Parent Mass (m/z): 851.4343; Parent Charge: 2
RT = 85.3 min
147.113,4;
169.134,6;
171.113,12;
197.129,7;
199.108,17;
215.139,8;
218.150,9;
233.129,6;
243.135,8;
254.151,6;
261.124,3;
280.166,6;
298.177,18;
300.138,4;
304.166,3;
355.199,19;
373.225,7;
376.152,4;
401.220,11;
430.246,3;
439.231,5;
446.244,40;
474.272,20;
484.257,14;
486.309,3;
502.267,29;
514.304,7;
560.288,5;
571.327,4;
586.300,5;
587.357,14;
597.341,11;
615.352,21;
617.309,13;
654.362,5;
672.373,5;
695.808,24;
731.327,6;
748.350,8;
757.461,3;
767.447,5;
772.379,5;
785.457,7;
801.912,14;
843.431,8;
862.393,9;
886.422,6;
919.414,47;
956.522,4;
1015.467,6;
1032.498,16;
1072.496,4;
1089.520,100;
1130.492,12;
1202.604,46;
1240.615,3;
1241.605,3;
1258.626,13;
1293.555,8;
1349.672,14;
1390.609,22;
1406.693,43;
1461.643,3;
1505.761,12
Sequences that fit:
1. SWALEEWKEGLPTR, 60%
2. something unlisted, 40%
Annotation:
373.225 → y(3)
486.309 → y(4)
654.362 → y(6)-18
672.373 → y(6)
Further peaks fit a co-eluting peptide: ELAPYDENWFYTR (2+, m/z 852.39): b(2) 243.135, y(3) 439.231, y(4) 586.300, y(5) 772.379, y(6) 886.422, y(7) 1015.467, y(8) 1130.492, y(9) 1293.555, y(10) 1390.609, y(11) 1461.643

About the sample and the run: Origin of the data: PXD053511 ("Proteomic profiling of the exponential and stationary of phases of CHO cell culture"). The sample derives from Cricetulus griseus. The peptides result from digestion with trypsin. Instrument = Orbitrap Eclipse; fragmentation = HCD.